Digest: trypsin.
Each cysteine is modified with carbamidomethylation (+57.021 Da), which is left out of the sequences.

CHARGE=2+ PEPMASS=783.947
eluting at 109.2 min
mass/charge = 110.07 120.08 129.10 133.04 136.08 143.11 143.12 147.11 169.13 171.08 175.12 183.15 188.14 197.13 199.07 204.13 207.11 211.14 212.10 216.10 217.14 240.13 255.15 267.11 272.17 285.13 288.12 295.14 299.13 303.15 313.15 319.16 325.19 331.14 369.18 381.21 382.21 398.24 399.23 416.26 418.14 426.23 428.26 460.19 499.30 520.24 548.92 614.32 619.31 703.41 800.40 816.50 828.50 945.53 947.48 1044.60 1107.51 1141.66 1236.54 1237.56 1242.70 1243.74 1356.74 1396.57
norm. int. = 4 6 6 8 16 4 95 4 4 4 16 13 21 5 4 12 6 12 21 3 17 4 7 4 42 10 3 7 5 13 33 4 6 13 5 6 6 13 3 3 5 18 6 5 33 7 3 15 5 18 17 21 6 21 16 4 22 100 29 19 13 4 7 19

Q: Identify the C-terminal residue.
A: R, that is, arginine.

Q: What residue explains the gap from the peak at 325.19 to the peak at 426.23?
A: The gap comes to 101.04. The residue that fits is threonine (T), residue mass 101.05.

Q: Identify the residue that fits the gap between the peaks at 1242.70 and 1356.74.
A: Observed 114.04, residue mass 114.04, matched to asparagine (N).

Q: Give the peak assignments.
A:
- 175.12: y1
- 183.15: a2
- 211.14: b2
- 295.14: int(PNT-H2O)
- 313.15: int(PNT)
- 325.19: b3
- 398.24: a4
- 399.23: y3-NH3
- 416.26: y3
- 426.23: b4
- 703.41: y6
- 816.50: y7
- 945.53: y8
- 1044.60: y9
- 1141.66: y10
- 1242.70: y11
- 1356.74: y12

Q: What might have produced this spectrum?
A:
1. LPNTPVELSSIQLR - 99%

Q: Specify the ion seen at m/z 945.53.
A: m/z 945.53 is identified as y8, representing the last 8 residues (ELSSIQLR), charge 1+.

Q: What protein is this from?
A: Membrane protein (AA977_01230, A0A1A9HD19, Helicobacter pylori), residues 215 to 228 (other genes whose proteins hold it: 16).

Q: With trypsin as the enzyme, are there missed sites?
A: No site was missed.

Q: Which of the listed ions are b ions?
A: b2, b3 and b4.